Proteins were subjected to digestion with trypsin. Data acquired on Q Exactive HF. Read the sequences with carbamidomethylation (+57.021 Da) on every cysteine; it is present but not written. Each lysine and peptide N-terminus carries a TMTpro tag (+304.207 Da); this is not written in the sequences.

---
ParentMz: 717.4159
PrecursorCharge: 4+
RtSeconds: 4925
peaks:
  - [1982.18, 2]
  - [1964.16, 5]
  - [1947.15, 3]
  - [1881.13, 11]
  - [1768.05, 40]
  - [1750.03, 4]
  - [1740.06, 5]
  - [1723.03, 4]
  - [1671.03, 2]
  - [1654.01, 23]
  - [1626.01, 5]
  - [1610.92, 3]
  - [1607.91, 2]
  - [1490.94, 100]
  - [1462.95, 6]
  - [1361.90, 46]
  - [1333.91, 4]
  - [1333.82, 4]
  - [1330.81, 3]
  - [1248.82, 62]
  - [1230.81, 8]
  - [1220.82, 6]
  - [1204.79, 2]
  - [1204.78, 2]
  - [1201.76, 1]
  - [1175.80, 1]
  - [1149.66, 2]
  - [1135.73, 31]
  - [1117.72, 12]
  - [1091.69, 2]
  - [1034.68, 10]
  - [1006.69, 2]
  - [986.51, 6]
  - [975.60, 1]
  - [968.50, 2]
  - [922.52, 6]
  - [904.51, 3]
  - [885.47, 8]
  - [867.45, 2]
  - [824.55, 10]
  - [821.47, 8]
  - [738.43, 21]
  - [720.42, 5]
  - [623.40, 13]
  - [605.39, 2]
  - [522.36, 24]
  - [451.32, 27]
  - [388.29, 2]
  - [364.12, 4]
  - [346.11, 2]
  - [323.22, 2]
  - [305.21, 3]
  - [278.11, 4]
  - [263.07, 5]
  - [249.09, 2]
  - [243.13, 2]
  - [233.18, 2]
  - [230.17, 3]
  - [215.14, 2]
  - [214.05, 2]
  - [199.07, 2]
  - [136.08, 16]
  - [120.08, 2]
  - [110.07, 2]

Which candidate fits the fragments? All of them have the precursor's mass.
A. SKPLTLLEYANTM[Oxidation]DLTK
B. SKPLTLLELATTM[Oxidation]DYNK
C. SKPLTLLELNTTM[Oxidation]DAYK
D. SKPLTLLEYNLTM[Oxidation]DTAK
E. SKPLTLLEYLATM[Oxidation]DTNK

Select D (SKPLTLLEYNLTM[Oxidation]DTAK). The matched b and y ions number 8 for A, 7 for B, 7 for C, 16 for D and 8 for E.

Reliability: near certain
Peak identities: 451.32 y1 +K | 522.36 y2 +A | 623.40 y3 +T | 738.43 y4 +D | 885.47 y5 +M[Oxidation] | 986.51 y6 +T | 824.55 b2 +SK | 1034.68 b4 +PL | 1135.73 b5 +T | 1248.82 b6 +L | 1361.90 b7 +L | 1490.94 b8 +E | 1654.01 b9 +Y | 1768.05 b10 +N | 1881.13 b11 +L | 1982.18 b12 +T | 605.39 y3-H2O | 720.42 y4-H2O | 821.47 y5-CH4SO | 867.45 y5-H2O | 922.52 y6-CH4SO | 968.50 y6-H2O | 1117.72 b5-H2O | 1230.81 b6-H2O | 1750.03 b10-H2O | 1964.16 b12-H2O | 1006.69 a4 | 1220.82 a6 | 1333.91 a7 | 1462.95 a8 | 1626.01 a9 | 1740.06 a10 | 215.14 int. LT | 243.13 int. LE | 249.09 int. TM[Oxidation] | 263.07 int. M[Oxidation]D | 278.11 int. YN | 346.11 int. TM[Oxidation]D-H2O | 364.12 int. TM[Oxidation]D | 136.08 Imm-Y | 305.21 intact tag